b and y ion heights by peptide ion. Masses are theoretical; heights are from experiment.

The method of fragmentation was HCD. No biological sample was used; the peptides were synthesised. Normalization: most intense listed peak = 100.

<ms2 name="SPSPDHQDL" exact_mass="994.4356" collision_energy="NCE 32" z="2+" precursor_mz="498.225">
<mz>132.102 185.092 247.129 272.124 362.667 375.187 406.183 432.678 454.709 512.246 621.263 627.273 724.326 811.358 864.348 908.411</mz>
<intensity>16 100 10 23 16 6 5 5 36 30 7 13 92 71 6 6</intensity>
<ann>"y(1)" "b(2)" "y(2)" "b(3)" "y(6)^2" "y(3)" "y(7)^2" "b(8)^2" "y(8)^2" "y(4)" "b(6)" "y(5)" "y(6)" "y(7)" "b(8)" "y(8)"</ann>
</ms2>

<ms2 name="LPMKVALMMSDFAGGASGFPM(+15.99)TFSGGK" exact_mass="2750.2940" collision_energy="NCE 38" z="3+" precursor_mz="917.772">
<mz>147.113 204.134 211.144 261.156 342.185 348.188 372.173 420.700 442.758 470.280 495.256 508.279 569.348 596.304 609.308 630.290 640.385 743.339 753.469 840.392 884.510 987.460 1015.550 1044.482 1102.582 1131.514 1202.551 1217.609 1259.573 1316.594 1387.631</mz>
<intensity>19 17 32 46 9 100 9 40 3 27 72 4 22 82 22 7 51 9 33 89 36 8 12 12 6 16 4 21 4 7 4</intensity>
<ann>"y(1)" "y(2)" "b(2)" "y(3)" "b(3)" "y(4)" "y(7)^2" "y(8)^2" "b(8)^2" "b(4)" "y(5)" "b(9)^2" "b(5)" "y(6)" "b(11)^2" "y(13)^2" "b(6)" "y(7)" "b(7)" "y(8)" "b(8)" "y(9)" "b(9)" "y(10)" "b(10)" "y(11)" "y(12)" "b(11)" "y(13)" "y(14)" "y(15)"</ann>
</ms2>

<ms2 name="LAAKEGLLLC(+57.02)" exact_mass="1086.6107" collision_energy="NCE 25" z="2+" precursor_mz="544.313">
<mz>179.048 185.128 256.166 292.133 342.208 384.261 398.750 405.217 452.252 455.292 487.771 513.303 570.325 683.409 796.493 832.460 903.497 909.577 974.534</mz>
<intensity>100 22 3 42 3 5 5 4 5 5 4 3 2 18 53 4 27 57 11</intensity>
<ann>"y(1)" "b(2)" "b(3)" "y(2)" "b(7)^2" "b(4)" "b(8)^2" "y(3)" "y(8)^2" "b(9)^2" "y(9)^2" "b(5)" "b(6)" "b(7)" "b(8)" "y(7)" "y(8)" "b(9)" "y(9)"</ann>
</ms2>

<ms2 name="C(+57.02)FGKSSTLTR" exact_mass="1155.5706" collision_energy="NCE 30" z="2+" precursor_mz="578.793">
<mz>175.119 276.167 308.106 365.128 396.732 425.243 490.298 493.223 498.777 577.330 580.255 664.362 792.457 849.479 982.466 996.547</mz>
<intensity>13 6 27 20 2 18 6 3 26 21 5 91 21 100 1 4</intensity>
<ann>"y(1)" "y(2)" "b(2)" "b(3)" "y(7)^2" "y(8)^2" "y(4)" "b(4)" "y(9)^2" "y(5)" "b(5)" "y(6)" "y(7)" "y(8)" "b(9)" "y(9)"</ann>
</ms2>

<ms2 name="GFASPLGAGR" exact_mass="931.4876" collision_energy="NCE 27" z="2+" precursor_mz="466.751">
<mz>175.119 205.097 232.140 237.145 276.134 285.672 303.178 329.188 360.199 363.166 364.706 460.219 473.283 570.336 573.303 630.325 657.368 701.362 728.405</mz>
<intensity>1 55 3 1 30 45 2 15 16 16 1 1 9 100 1 1 36 1 41</intensity>
<ann>"y(1)" "b(2)" "y(2)" "y(5)^2" "b(3)" "y(6)^2" "y(3)" "y(7)^2" "y(4)" "b(4)" "y(8)^2" "b(5)" "y(5)" "y(6)" "b(6)" "b(7)" "y(7)" "b(8)" "y(8)"</ann>
</ms2>

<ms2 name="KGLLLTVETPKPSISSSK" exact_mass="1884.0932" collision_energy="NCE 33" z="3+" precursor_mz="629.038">
<mz>147.113 186.124 234.145 299.208 321.177 353.193 408.209 412.292 417.240 465.766 516.290 521.293 525.376 580.812 608.325 626.424 630.346 680.870 705.378 725.492 737.412 793.954 833.473 850.496 854.535 870.001 879.006 930.525 955.582 1031.573 1160.616 1259.684 1360.732</mz>
<intensity>21 8 15 12 10 10 15 17 6 12 17 5 14 4 6 14 21 19 100 14 21 12 7 7 18 6 20 35 18 11 9 6 6</intensity>
<ann>"y(1)" "b(2)" "y(2)" "b(3)" "y(3)" "y(7)^2" "y(4)" "b(4)" "y(8)^2" "y(9)^2" "y(10)^2" "y(5)" "b(5)" "y(11)^2" "y(6)" "b(6)" "y(12)^2" "y(13)^2" "y(7)" "b(7)" "y(14)^2" "y(15)^2" "y(8)" "y(16)^2" "b(8)" "b(17)^2" "y(17)^2" "y(9)" "b(9)" "y(10)" "y(11)" "y(12)" "y(13)"</ann>
</ms2>

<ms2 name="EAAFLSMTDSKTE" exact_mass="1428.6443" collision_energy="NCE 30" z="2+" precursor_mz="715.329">
<mz>148.060 201.087 249.108 272.124 377.203 419.193 464.235 532.277 579.262 680.310 811.350 851.397 898.382 1011.466 1158.535 1229.572 1282.598</mz>
<intensity>33 40 19 60 21 22 27 10 18 34 29 2 100 51 23 9 2</intensity>
<ann>"y(1)" "b(2)" "y(2)" "b(3)" "y(3)" "b(4)" "y(4)" "b(5)" "y(5)" "y(6)" "y(7)" "b(8)" "y(8)" "y(9)" "y(10)" "y(11)" "b(12)"</ann>
</ms2>

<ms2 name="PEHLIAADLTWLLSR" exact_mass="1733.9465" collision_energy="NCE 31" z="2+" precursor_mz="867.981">
<mz>175.119 227.103 262.151 364.162 375.235 477.246 488.319 573.319 590.330 661.367 674.398 732.404 754.933 775.446 819.454 847.431 888.530 960.515 1003.557 1061.563 1074.594 1145.631 1247.642 1258.715 1360.726 1371.799 1473.810 1508.858</mz>
<intensity>8 6 9 100 9 91 7 1 42 23 8 10 33 9 3 6 22 3 19 2 37 82 1 66 1 26 1 3</intensity>
<ann>"y(1)" "b(2)" "y(2)" "b(3)" "y(3)" "b(4)" "y(4)" "y(10)^2" "b(5)" "b(6)" "y(5)" "b(7)" "y(13)^2" "y(6)" "y(14)^2" "b(8)" "y(7)" "b(9)" "y(8)" "b(10)" "y(9)" "y(10)" "b(11)" "y(11)" "b(12)" "y(12)" "b(13)" "y(13)"</ann>
</ms2>

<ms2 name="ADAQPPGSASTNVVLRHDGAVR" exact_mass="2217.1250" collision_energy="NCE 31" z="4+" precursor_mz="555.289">
<mz>175.119 187.071 258.108 386.167 402.246 462.262 498.943 511.796 517.273 561.331 579.311 611.662 618.352 668.876 712.392 716.370 747.910 791.426 819.937 868.464</mz>
<intensity>10 11 7 4 4 3 5 8 3 3 20 100 5 4 10 2 5 3 7 11</intensity>
<ann>"y(1)" "b(2)" "b(3)" "b(4)" "y(4)" "y(8)^2" "y(14)^3" "y(9)^2" "y(5)" "y(10)^2" "y(17)^3" "y(18)^3" "y(11)^2" "y(12)^2" "y(13)^2" "y(21)^3" "y(14)^2" "y(15)^2" "y(16)^2" "y(17)^2"</ann>
</ms2>

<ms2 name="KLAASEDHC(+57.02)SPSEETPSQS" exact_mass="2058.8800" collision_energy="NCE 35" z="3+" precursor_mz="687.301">
<mz>106.050 234.108 242.186 313.223 321.140 384.261 418.193 426.714 506.729 519.241 550.245 598.772 600.335 642.288 706.809 715.362 771.330 777.326 821.854 852.421 870.381 913.897 1012.452 1099.484</mz>
<intensity>14 38 11 8 14 7 81 5 9 9 22 9 4 24 69 12 100 3 90 13 6 7 12 27</intensity>
<ann>"y(1)" "y(2)" "b(2)" "b(3)" "y(3)" "b(4)" "y(4)" "b(8)^2" "b(9)^2" "y(5)" "b(10)^2" "b(11)^2" "b(6)" "b(12)^2" "b(13)^2" "b(7)" "b(14)^2" "y(7)" "b(15)^2" "b(8)" "b(16)^2" "b(17)^2" "b(9)" "b(10)"</ann>
</ms2>

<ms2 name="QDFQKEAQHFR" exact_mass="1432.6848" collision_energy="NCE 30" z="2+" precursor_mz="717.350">
<mz>175.119 244.093 322.187 391.161 458.243 459.246 519.220 522.273 587.305 595.807 630.294 653.320 658.342 776.357 787.385 847.394 915.480 1043.538 1112.512 1190.607 1305.633</mz>
<intensity>36 29 24 32 19 35 4 3 31 70 3 22 66 3 100 3 86 27 4 16 3</intensity>
<ann>"y(1)" "b(2)" "y(2)" "b(3)" "y(7)^2" "y(3)" "b(4)" "y(8)^2" "y(4)" "y(9)^2" "b(10)^2" "y(10)^2" "y(5)" "b(6)" "y(6)" "b(7)" "y(7)" "y(8)" "b(9)" "y(9)" "y(10)"</ann>
</ms2>